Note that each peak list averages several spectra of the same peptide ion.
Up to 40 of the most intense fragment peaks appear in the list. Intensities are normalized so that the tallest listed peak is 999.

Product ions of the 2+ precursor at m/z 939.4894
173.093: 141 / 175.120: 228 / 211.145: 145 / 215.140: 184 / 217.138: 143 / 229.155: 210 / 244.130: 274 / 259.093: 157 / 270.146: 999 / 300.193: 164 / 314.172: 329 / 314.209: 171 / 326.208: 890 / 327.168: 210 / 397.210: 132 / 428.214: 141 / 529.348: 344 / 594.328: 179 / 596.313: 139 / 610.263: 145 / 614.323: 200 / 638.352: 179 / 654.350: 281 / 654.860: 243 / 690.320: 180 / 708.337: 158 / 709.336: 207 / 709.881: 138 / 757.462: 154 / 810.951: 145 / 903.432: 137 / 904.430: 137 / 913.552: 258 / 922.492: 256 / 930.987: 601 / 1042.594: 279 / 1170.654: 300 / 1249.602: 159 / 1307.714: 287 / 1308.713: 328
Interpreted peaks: 175.12: y1; 259.09: b2; 314.17: int ELA; 529.35: y4; 690.32: b6-H2O; 708.34: b6; 709.88: y12-NH3++; 757.46: y6; 913.55: y8; 930.99: precursor-NH3++; 1042.59: y9; 1170.65: y10; 1307.71: y11; 1308.71: y11 13C
ID: EELAQHQEGVLDIIQR, 99%
PTMs: none | Formula: C80H132N24O28 | Theoretical neutral mass: 1876.9643 Da | Share of listed intensity explained: 38% | Organism: Escherichia coli | Residues the ladder does not order: L3-Q5, G9-V10, L11-D12, I13-Q15

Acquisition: The sample was sourced from Escherichia coli. The technique used to fragment the peptides was HCD.